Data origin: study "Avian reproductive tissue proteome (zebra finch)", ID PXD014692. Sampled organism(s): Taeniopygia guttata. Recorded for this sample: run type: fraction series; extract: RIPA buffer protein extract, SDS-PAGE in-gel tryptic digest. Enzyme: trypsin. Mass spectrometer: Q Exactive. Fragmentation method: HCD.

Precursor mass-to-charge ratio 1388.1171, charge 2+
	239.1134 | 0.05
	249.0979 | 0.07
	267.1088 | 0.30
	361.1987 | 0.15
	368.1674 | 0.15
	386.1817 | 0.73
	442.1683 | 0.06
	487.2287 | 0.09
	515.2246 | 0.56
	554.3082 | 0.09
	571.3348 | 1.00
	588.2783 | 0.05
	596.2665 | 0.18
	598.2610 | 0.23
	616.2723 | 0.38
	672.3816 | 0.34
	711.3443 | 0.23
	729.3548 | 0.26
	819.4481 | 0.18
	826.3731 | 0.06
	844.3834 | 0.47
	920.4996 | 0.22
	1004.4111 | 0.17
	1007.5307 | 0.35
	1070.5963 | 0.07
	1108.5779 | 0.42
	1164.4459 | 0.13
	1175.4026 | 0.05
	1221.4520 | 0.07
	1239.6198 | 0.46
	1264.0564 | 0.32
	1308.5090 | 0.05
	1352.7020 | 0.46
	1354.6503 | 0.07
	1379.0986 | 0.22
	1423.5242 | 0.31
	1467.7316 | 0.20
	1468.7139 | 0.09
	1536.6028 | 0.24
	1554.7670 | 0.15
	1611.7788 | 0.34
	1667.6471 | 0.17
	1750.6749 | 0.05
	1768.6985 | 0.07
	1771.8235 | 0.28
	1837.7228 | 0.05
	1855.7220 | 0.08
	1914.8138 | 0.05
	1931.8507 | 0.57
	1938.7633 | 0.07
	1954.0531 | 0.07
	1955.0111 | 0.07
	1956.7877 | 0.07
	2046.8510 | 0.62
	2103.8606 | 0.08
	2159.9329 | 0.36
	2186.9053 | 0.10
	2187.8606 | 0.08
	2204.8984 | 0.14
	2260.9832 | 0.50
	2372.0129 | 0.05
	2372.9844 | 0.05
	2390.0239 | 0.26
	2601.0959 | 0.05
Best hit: TFHETLDC(+57.02)C(+57.02)GSDIMTSTFTPLWR (confidence 0.99)
Formula: C120H179N31O39S3
Theoretical neutral mass: 2774.2139 Da
Backbone bonds with an ion: 20 of 22
Organism: Taeniopygia guttata
Precursor neutral mass: 2774.220 Da
Matched peaks: [(239.1134, "HE-CO internal"), (249.0979, "HE-H2O internal"), (267.1088, "HE internal"), (361.1987, "y2+"), (368.1674, "b3-H2O+"), (386.1817, "b3+"), (487.2287, "a4+"), (515.2246, "b4+"), (554.3082, "y4-NH3+"), (571.3348, "y4+"), (588.2783, "a5+"), (598.2610, "b5-H2O+"), (616.2723, "b5+"), (672.3816, "y5+"), (711.3443, "b6-H2O+"), (729.3548, "b6+"), (819.4481, "y6+"), (826.3731, "b7-H2O+"), (844.3834, "b7+"), (920.4996, "y7+"), (1004.4111, "b8+"), (1007.5307, "y8+"), (1108.5779, "y9+"), (1164.4459, "b9+"), (1221.4520, "b10+"), (1239.6198, "y10+"), (1264.0564, "y21++"), (1308.5090, "b11+"), (1352.7020, "y11+"), (1379.0986, "precursor-H2O++"), (1423.5242, "b12+"), (1467.7316, "y12+"), (1536.6028, "b13+"), (1554.7670, "y13+"), (1611.7788, "y14+"), (1667.6471, "b14+"), (1750.6749, "b15-H2O+"), (1768.6985, "b15+"), (1771.8235, "y15+"), (1837.7228, "b16-H2O+"), (1855.7220, "b16+"), (1914.8138, "y16-NH3+"), (1931.8507, "y16+"), (1938.7633, "b17-H2O+"), (1956.7877, "b17+"), (2046.8510, "y17+"), (2103.8606, "b18+"), (2159.9329, "y18+"), (2186.9053, "b19-H2O+"), (2204.8984, "b19+"), (2260.9832, "y19+"), (2372.0129, "y20-H2O+"), (2390.0239, "y20+"), (2601.0959, "b22+")]